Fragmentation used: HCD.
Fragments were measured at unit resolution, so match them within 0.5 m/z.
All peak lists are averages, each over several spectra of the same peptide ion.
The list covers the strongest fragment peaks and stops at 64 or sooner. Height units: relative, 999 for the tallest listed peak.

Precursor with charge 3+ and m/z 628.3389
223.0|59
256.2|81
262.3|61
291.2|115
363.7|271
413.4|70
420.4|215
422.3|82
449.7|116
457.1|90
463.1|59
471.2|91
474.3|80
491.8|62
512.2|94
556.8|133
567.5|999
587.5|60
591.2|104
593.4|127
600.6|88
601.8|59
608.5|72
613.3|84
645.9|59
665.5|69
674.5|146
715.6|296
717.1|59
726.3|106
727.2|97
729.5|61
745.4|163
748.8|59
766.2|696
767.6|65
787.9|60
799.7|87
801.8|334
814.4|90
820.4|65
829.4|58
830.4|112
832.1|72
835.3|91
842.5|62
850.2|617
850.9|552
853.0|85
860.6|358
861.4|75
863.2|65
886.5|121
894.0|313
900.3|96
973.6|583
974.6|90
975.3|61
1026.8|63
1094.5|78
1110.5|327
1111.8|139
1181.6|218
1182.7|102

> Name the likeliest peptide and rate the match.
PSPATTFAHLDATVVLSR, high, 99%

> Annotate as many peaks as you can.
567.5 (y(16)+++); 766.2 (y(14)++); 850.2 (y(16)++); 973.6 (y(9)); 860.6 (y(8)); 801.8 (y(15)++); 1110.5 (y(10)); 715.6 (y(13)++); 1181.6 (y(11)); 745.4 (y(7)); 674.5 (y(6)); 591.2 (y(11)++); 1182.7 (y(11) isotope); 512.2 (b(10)++); 974.6 (y(9) isotope); 474.3 (y(4)); 861.4 (y(8) isotope); 842.5 (y(8)-H2O); 262.3 (y(2))

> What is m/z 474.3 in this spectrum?
m/z 474.3 is labelled y(4), which refers to the last 4 residues (VLSR), charge 1+.

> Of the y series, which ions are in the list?
y2, y4, y6, y7, y8, y9, y10, y11, y13, y14, y15 and y16.

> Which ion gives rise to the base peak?
m/z 567.5 = y(16)+++; the last 16 residues (PATTFAHLDATVVLSR), charge 3+.